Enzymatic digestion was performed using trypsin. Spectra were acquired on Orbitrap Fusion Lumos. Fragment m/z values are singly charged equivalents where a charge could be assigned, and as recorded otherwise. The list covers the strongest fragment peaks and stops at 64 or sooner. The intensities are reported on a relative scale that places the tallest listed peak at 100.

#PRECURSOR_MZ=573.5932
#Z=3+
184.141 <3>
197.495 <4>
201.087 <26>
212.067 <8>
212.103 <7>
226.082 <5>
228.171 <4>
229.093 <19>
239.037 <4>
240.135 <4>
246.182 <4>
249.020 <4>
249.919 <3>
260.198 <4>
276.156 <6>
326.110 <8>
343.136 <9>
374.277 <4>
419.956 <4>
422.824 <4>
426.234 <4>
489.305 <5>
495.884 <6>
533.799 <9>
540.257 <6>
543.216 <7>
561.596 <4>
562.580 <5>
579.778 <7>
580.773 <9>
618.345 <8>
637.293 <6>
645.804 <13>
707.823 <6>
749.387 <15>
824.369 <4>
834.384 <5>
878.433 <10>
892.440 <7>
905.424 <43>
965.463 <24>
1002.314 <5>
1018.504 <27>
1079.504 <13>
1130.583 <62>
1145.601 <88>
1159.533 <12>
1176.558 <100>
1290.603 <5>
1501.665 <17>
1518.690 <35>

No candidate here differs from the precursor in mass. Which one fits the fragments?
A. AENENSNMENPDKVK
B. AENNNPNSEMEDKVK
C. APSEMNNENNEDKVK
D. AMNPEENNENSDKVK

B
Matching b and y ions: 6 for A, 16 for B, 5 for C and 6 for D.

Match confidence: confident, 99%
Assigned peaks:
246.182  y(2)
374.277  y(3)
489.305  y(4)
618.345  y(5)
749.387  y(6)
878.433  y(7)
965.463  y(8)
1079.504  y(9)
540.257  y(9)^2
1176.558  y(10)
1290.603  y(11)
645.804  y(11)^2
1518.690  y(13)
824.369  y(14)^2
201.087  b(2)
543.216  b(5)
228.171  y(2)-18
1159.533  y(10)-17
579.778  y(10)-18^2
637.293  y(11)-17^2
1501.665  y(13)-17
212.103  int NP
229.093  int NN
343.136  int NNN